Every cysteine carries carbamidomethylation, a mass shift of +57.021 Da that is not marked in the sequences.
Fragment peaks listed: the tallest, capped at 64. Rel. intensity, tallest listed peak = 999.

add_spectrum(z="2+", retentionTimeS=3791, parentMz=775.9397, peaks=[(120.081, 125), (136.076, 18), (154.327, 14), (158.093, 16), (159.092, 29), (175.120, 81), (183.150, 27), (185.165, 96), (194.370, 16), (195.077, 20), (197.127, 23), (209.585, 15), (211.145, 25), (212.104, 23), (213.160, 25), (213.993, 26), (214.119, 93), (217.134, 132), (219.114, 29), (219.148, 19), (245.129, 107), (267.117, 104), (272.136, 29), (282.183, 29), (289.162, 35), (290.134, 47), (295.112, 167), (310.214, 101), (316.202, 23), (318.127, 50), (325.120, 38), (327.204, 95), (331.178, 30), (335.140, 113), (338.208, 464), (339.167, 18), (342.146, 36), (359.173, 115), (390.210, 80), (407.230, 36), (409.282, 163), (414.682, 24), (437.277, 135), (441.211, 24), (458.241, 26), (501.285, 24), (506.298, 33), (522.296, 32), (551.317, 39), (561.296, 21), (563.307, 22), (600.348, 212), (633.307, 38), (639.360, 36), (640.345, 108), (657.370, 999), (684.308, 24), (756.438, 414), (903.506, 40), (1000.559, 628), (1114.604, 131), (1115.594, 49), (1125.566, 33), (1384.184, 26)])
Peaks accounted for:
- immonium F, 120.081
- y1-NH3+, 158.093
- y1+, 175.120
- internal-PL-CO, 183.150
- internal-LV-CO, 185.165
- a2+, 197.127
- internal-PL, 211.145
- internal-NP, 212.104
- internal-LV, 213.160
- internal-VN, 214.119
- internal-PF-CO, 217.134
- internal-PF, 245.129
- y2-NH3+, 272.136
- y2+, 289.162
- a3+, 310.214
- internal-LVN, 327.204
- b3+, 338.208
- internal-NPF, 359.173
- y3+, 390.210
- a4+, 409.282
- b4+, 437.277
- internal-VNPF, 458.241
- b5+, 551.317
- y5+, 600.348
- y6-H2O+, 639.360
- y6-NH3+, 640.345
- y6+, 657.370
- y7+, 756.438
- y8+, 903.506
- y9+, 1000.559
- y10+, 1114.604
Candidate: (pyro)-QLLVNPFVGPLTNR (confidence 0.99)
Modifications: cyclisation to pyroglutamate on the N-terminus; Chemical formula: C72H115N19O19; Monoisotopic mass: 1549.8617 Da; Error: +2.1 ppm; Matched intensity: 79%; Bonds covered: 10 of 13; Source protein: Chromaffin granule amine transporter (SLC18A1, P54219); Position in protein: 150-163; Order not shown by the fragments: Q1-L3, P10-L11

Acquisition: The sample derives from Homo sapiens. Fragmentation mode: HCD.